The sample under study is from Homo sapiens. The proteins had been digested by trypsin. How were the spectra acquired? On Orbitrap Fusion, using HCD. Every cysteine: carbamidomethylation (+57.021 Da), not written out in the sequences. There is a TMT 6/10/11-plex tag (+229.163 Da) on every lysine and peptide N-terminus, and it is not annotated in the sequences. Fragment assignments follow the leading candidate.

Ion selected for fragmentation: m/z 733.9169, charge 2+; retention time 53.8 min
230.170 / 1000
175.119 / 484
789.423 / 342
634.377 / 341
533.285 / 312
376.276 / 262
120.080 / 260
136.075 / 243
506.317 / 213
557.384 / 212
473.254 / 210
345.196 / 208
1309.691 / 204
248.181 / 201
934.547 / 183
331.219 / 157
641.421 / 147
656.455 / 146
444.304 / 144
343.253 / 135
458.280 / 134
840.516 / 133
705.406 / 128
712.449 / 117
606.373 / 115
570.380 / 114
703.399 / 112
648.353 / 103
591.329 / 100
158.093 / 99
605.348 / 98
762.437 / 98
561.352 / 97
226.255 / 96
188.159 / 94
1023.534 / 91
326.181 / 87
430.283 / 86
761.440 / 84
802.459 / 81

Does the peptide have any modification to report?
No.

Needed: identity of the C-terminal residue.
It is arginine (R).

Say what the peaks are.
175.119: y1 | 533.285: y4 | 1023.534: y8 | 331.219: b1 | 444.304: b2 | 557.384: b3 | 656.455: b4 | 934.547: b6 | 158.093: y1-NH3 | 136.075: imm Y | 230.170: tag ion

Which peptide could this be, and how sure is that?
{"TLLVYDMNLR": "very strong, 99%"}

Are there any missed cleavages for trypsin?
Count: 0.

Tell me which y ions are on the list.
y1, y4 and y8.